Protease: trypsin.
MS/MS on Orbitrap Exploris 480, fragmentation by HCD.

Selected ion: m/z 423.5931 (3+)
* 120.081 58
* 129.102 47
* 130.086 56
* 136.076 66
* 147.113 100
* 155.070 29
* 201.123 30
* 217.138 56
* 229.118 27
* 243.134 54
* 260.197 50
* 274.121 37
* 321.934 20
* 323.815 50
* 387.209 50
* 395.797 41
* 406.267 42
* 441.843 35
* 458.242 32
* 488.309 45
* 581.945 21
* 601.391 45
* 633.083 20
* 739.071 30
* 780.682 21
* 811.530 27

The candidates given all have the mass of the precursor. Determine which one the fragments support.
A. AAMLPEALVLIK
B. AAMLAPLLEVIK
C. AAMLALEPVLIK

Candidate B. b and y ions that find a matching peak: 4 for A, 9 for B and 7 for C.

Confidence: confident, 99%
Ions assigned:
y1	147.113
y2	260.197
y4	488.309
y5	601.391
y7	811.530
y7^2	406.267
b3	274.121
b4	387.209
b5	458.242
y1-H2O	129.102
y1-NH3	130.086
int(EV-CO)	201.123
int(EV)	229.118
int(LE)	243.134